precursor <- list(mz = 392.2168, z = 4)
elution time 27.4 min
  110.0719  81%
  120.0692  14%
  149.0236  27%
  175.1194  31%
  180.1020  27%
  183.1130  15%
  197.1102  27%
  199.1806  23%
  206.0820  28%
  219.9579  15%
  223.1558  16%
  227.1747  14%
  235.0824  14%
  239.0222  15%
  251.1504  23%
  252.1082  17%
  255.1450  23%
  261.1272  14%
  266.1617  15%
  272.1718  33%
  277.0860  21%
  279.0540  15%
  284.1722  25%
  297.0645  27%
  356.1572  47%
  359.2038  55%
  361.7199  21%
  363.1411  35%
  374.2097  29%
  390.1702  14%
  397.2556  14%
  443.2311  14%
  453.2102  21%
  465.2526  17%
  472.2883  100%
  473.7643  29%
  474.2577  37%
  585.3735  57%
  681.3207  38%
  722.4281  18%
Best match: ILM[Oxidation]EVQNHIISPR (high)
Chemical formula: C68H116N20O20S
Calculated mass: 1564.8395 Da
Precursor error: -0.9 ppm
Bond coverage: 8 of 12
Precursor neutral mass: 1564.838 Da
Residues whose order the peaks leave open: E4-N7
Ions assigned: y1 175.1194 | y2 272.1718 | y3 359.2038 | y3²⁺ 180.1020 | y4 472.2883 | y5 585.3735 | y6 722.4281 | y6²⁺ 361.7199 | b2 227.1747 | b3 374.2097 | y2-NH3 255.1450 | y8-H2O²⁺ 473.7643 | y8-NH3²⁺ 474.2577 | a2 199.1806 | int. HI-CO 223.1558 | int. HI 251.1504 | int. NH 252.1082 | int. LM[Oxidation] 261.1272 | int. M[Oxidation]E 277.0860 | int. LM[Oxidation]E 390.1702 | H immonium 110.0719

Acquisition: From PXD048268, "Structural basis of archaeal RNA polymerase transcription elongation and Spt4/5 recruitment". The sample material stems from Pyrococcus furiosus. The sample: material: His-tag affinity eluate from cell lysate; genotype: His-tagged rpoD (RNA polymerase subunit D); treatment: pulldown bait: His-tagged RNA polymerase; time: 12 hours growth; medium: half-strength SME with yeast extract, peptone, pyruvate; setting: 95 °C, anaerobic. The digest was prepared with trypsin. Measured on Q Exactive HF.